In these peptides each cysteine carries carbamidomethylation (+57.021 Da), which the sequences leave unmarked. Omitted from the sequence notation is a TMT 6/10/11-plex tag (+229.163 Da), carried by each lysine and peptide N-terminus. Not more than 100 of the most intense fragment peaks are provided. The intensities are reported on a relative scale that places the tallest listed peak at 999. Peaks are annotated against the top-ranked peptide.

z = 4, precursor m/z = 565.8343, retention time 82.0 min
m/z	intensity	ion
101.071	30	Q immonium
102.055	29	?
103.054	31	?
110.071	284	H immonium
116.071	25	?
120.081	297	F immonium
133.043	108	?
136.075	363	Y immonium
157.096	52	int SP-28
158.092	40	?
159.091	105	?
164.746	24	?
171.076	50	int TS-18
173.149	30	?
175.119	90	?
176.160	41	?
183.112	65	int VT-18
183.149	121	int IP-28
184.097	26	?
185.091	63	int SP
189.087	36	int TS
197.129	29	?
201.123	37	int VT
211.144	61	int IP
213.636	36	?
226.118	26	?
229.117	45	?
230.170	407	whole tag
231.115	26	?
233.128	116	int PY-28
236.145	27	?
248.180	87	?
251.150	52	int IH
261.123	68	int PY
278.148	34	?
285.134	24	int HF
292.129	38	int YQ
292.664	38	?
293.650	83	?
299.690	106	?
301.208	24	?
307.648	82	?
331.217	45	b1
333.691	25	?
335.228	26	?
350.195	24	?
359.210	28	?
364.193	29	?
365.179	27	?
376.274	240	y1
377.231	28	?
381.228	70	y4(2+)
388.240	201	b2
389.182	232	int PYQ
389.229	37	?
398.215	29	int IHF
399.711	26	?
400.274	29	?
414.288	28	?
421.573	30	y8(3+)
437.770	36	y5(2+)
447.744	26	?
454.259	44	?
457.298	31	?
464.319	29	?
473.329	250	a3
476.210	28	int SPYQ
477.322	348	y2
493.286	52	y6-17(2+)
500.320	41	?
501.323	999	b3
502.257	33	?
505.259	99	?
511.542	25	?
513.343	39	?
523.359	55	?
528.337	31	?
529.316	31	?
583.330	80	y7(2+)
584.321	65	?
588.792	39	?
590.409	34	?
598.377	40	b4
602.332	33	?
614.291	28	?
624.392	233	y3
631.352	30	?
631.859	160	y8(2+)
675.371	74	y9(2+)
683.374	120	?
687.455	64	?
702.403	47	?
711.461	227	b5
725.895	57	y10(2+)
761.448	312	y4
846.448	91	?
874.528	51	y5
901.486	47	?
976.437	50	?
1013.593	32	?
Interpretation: TGIPIVTSPYQIHFTK [0.99]
Elemental formula: C101[13C]8H172N22[15N]2O27 | Intensity explained: 69% | Backbone bonds with an ion: 14 of 15 | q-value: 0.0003 | From protein: Complement C3 (C3, Q2UVX4) | Protein positions: 343-358 | Precursor neutral mass: 2259.308 Da

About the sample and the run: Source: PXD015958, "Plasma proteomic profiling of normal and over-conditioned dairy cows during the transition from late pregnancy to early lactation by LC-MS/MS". Sample origin: Bos taurus. Recorded for this sample: strain: Holstein; material: blood plasma. Proteins were cut into peptides with trypsin. Source instrument: Q Exactive Plus.